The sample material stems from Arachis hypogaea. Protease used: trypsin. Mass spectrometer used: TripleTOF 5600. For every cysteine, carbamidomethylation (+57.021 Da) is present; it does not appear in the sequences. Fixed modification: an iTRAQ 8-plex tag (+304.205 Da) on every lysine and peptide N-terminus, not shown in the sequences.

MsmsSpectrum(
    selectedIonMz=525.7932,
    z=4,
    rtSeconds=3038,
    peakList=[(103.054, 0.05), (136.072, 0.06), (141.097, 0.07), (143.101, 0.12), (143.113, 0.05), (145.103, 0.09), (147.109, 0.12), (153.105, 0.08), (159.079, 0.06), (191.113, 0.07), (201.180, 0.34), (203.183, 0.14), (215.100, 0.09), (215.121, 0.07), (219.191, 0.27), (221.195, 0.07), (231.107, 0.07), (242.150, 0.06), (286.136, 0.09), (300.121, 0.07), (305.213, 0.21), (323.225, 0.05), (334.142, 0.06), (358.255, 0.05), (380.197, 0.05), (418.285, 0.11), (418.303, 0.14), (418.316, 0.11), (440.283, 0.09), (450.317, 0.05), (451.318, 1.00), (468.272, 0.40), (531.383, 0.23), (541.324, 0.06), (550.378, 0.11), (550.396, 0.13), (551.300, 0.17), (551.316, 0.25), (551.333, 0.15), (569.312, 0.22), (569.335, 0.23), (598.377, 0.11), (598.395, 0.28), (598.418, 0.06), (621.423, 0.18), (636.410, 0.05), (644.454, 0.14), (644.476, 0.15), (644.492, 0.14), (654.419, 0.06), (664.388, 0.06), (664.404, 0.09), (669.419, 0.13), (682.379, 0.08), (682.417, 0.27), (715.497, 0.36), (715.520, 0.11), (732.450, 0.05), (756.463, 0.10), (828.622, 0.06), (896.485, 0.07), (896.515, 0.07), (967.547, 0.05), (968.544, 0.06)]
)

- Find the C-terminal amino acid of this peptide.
  K, that is, lysine.

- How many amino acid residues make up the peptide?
  13 amino acid residues.

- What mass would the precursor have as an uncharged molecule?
  2099.144 Da, which is the difference m/z − 1.00728 multiplied by 4.

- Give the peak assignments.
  {"451.318": "y1", "468.272": "b1", "598.395": "y2", "682.417": "b3", "551.316": "b2-18", "569.335": "b2", "305.213": "whole tag", "669.419": "y3", "756.463": "y4", "440.283": "a1", "664.404": "b3-18", "896.515": "b5", "968.544": "y6-18", "654.419": "a3", "334.142": "internal-DAF", "541.324": "a2", "967.547": "b6"}

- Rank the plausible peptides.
  YTIVDAFTESAFK
Chance of being right: 0.95

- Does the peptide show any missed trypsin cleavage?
  Zero.

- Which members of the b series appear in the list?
  b1, b2, b3, b5 and b6.

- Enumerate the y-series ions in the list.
  y1, y2, y3 and y4.